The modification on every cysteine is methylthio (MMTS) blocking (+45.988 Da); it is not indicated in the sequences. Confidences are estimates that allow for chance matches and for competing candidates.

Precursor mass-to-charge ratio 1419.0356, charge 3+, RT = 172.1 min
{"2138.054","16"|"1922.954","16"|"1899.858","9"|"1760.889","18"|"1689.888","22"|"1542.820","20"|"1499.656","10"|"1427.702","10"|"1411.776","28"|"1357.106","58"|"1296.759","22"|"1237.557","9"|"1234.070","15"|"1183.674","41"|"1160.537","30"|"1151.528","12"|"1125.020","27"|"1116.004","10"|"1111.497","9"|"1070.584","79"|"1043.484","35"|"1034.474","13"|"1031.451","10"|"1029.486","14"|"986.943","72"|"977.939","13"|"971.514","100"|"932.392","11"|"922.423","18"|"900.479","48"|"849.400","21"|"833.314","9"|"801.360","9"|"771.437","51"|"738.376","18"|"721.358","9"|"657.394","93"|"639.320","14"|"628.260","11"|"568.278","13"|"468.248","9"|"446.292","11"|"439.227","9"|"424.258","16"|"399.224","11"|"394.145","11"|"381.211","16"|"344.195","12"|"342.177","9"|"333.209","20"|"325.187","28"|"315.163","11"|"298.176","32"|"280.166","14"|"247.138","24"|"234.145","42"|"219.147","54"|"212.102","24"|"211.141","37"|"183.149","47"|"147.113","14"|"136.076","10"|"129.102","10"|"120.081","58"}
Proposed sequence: FVPLSTSTFDYTSYHTLEEIYAFMDLLVAENPNLVSK
Confidence: 90%
Elemental formula: C197H292N42O61S
Monoisotopic mass: 4254.0759 Da
Error: +2.1 ppm
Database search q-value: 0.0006
What each peak is:
{"2138.054","16" <unassigned>|"1922.954","16" <unassigned>|"1899.858","9" <unassigned>|"1760.889","18" <unassigned>|"1689.888","22" <y15+>|"1542.820","20" <y14+>|"1499.656","10" <unassigned>|"1427.702","10" <unassigned>|"1411.776","28" <y13+>|"1357.106","58" <unassigned>|"1296.759","22" <y12+>|"1237.557","9" <unassigned>|"1234.070","15" <unassigned>|"1183.674","41" <y11+>|"1160.537","30" <unassigned>|"1151.528","12" <unassigned>|"1125.020","27" <unassigned>|"1116.004","10" <unassigned>|"1111.497","9" <unassigned>|"1070.584","79" <y10+>|"1043.484","35" <unassigned>|"1034.474","13" <unassigned>|"1031.451","10" <unassigned>|"1029.486","14" <unassigned>|"986.943","72" <unassigned>|"977.939","13" <unassigned>|"971.514","100" <y9+>|"932.392","11" <unassigned>|"922.423","18" <unassigned>|"900.479","48" <y8+>|"849.400","21" <unassigned>|"833.314","9" <unassigned>|"801.360","9" <unassigned>|"771.437","51" <y7+>|"738.376","18" <unassigned>|"721.358","9" <unassigned>|"657.394","93" <y6+>|"639.320","14" <unassigned>|"628.260","11" <unassigned>|"568.278","13" <unassigned>|"468.248","9" <unassigned>|"446.292","11" <y4+>|"439.227","9" <int NPNL>|"424.258","16" <int PNLV>|"399.224","11" <int PLST>|"394.145","11" <int FMD>|"381.211","16" <unassigned>|"344.195","12" <b3+>|"342.177","9" <unassigned>|"333.209","20" <y3+>|"325.187","28" <int PNL>|"315.163","11" <unassigned>|"298.176","32" <int PLS>|"280.166","14" <int PLS-H2O>|"247.138","24" <unassigned>|"234.145","42" <y2+>|"219.147","54" <a2+>|"212.102","24" <int NP>|"211.141","37" <unassigned>|"183.149","47" <unassigned>|"147.113","14" <y1+>|"136.076","10" <immonium Y>|"129.102","10" <y1-H2O+>|"120.081","58" <immonium F>}

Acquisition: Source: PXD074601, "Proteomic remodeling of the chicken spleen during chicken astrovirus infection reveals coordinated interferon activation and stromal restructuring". The sample is from Gallus gallus. Conditions of this sample: strain: specific-pathogen-free White Leghorn; material: spleen; time: 4 days post-infection. The sample was digested using trypsin. The instrument in this experiment was Q Exactive.